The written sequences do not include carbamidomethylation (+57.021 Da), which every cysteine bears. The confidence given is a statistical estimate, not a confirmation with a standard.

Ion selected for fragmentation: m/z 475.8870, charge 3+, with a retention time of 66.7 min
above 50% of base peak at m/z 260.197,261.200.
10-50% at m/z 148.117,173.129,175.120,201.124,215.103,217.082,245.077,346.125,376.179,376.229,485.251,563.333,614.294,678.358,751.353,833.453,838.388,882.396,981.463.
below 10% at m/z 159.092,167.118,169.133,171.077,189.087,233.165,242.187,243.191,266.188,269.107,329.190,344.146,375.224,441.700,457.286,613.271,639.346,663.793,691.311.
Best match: VTDEVMHEYFR (very high, 99%)
Modified residues: none | Formula: C63H92N16O20S | Theoretical neutral mass: 1424.6395 Da | Precursor error: -0.2 ppm | Protein match: Tryptophan--tRNA ligase, cytoplasmic (A0A8R1WEP8) | Residues: 384-394 | Protein's organism: Bombyx mori
Peak assignments:
751.353 → y5
882.396 → y6
614.294 → y4
346.125 → int. TDE
175.120 → y1
173.129 → a2
376.179 → y5^2
201.124 → b2
981.463 → y7
485.251 → y3
441.700 → y6^2
344.146 → int. DEV
663.793 → y10^2
613.271 → y9^2

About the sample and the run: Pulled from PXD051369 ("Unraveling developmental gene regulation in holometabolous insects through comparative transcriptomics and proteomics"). Origin (species): Bombyx mori. Conditions of this sample: material: whole animal; time: egg, freshly laid (white); stage: egg. Digestion: trypsin. Instrument: Orbitrap Exploris 480 (fragmentation by HCD).